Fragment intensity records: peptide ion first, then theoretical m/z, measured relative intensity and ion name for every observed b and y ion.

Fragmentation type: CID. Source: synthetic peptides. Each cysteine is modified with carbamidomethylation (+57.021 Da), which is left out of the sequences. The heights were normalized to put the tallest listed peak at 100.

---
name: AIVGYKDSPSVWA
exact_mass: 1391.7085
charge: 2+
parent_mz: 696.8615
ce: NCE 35
peaks:
- [276.134, 28, "y2"]
- [284.197, 3, "b3"]
- [341.218, 1, "b4"]
- [375.203, 1, "y3"]
- [504.282, 7, "b5"]
- [509.764, 2, "b10^2"]
- [555.267, 1, "y10^2"]
- [559.287, 17, "y5"]
- [604.801, 27, "y11^2"]
- [632.377, 3, "b6"]
- [646.320, 3, "y6"]
- [652.338, 59, "b12^2"]
- [661.343, 5, "y12^2"]
- [747.404, 2, "b7"]
- [761.346, 1, "y7"]
- [834.436, 16, "b8"]
- [889.441, 6, "y8"]
- [1018.520, 5, "b10"]
- [1052.505, 4, "y9"]
- [1109.526, 10, "y10"]
- [1117.589, 100, "b11"]
- [1208.595, 3, "y11"]

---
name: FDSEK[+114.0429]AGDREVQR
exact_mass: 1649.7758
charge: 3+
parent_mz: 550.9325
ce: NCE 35
peaks:
- [263.103, 8, "b2"]
- [344.198, 3, "y5^2"]
- [350.135, 1, "b3"]
- [402.246, 2, "y3"]
- [430.223, 9, "y7^2"]
- [465.741, 15, "y8^2"]
- [531.289, 1, "y4"]
- [586.810, 23, "y9^2"]
- [651.331, 10, "y10^2"]
- [687.390, 2, "y5"]
- [694.847, 100, "y11^2"]
- [721.315, 2, "b5"]
- [752.361, 16, "y12^2"]

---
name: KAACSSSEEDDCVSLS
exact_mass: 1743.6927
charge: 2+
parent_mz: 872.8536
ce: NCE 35
peaks:
- [306.166, 3, "y3"]
- [431.207, 3, "b4"]
- [518.239, 3, "b5"]
- [565.265, 3, "y5"]
- [605.271, 5, "b6"]
- [670.740, 7, "b12^2"]
- [680.292, 4, "y6"]
- [692.303, 5, "b7"]
- [720.274, 14, "b13^2"]
- [763.790, 26, "b14^2"]
- [795.319, 4, "y7"]
- [820.332, 100, "b15^2"]
- [821.346, 43, "b8"]
- [924.362, 4, "y8"]
- [950.388, 12, "b9"]
- [1053.404, 4, "y9"]
- [1065.415, 8, "b10"]
- [1140.436, 3, "y10"]
- [1180.442, 7, "b11"]
- [1227.468, 3, "y11"]
- [1314.500, 4, "y12"]
- [1340.473, 5, "b12"]
- [1439.541, 36, "b13"]
- [1474.531, 1, "y13"]
- [1526.573, 5, "b14"]
- [1545.568, 3, "y14"]

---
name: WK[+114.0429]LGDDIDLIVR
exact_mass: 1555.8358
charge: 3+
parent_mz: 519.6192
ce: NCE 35
peaks:
- [175.119, 5, "y1"]
- [215.116, 2, "b2^2"]
- [250.681, 3, "y4^2"]
- [274.187, 26, "y2"]
- [300.169, 1, "b4^2"]
- [308.195, 8, "y5^2"]
- [357.682, 1, "b5^2"]
- [364.737, 4, "y6^2"]
- [387.271, 54, "y3"]
- [415.196, 12, "b6^2"]
- [422.250, 1, "y7^2"]
- [429.224, 9, "b2"]
- [471.738, 51, "b7^2"]
- [479.764, 2, "y8^2"]
- [500.355, 42, "y4"]
- [508.275, 17, "y9^2"]
- [529.251, 18, "b8^2"]
- [542.309, 5, "b3"]
- [564.817, 17, "y10^2"]
- [585.793, 45, "b9^2"]
- [599.330, 1, "b4"]
- [615.382, 100, "y5"]
- [642.335, 24, "b10^2"]
- [685.886, 6, "y11^2"]
- [691.869, 5, "b11^2"]
- [714.357, 7, "b5"]
- [728.466, 3, "y6"]
- [829.384, 24, "b6"]
- [942.468, 8, "b7"]
- [1057.495, 5, "b8"]
- [1170.579, 2, "b9"]

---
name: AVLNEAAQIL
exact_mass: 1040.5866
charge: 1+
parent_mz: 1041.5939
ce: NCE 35
peaks:
- [444.282, 2, "y4"]
- [515.319, 1, "y5"]
- [527.282, 3, "b5"]
- [598.320, 5, "b6"]
- [669.357, 2, "b7"]
- [758.404, 2, "y7"]
- [797.415, 25, "b8"]
- [871.488, 3, "y8"]
- [910.499, 100, "b9"]
- [970.557, 1, "y9"]

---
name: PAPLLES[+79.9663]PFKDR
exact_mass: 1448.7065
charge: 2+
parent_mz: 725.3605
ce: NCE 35
peaks:
- [379.234, 11, "b4"]
- [415.184, 1, "y6^2"]
- [492.318, 2, "b5"]
- [592.789, 25, "y9^2"]
- [621.361, 2, "b6"]
- [641.316, 20, "y10^2"]
- [662.362, 5, "y5"]
- [676.834, 100, "y11^2"]
- [829.360, 2, "y6"]
- [958.403, 1, "y7"]
- [1071.487, 1, "y8"]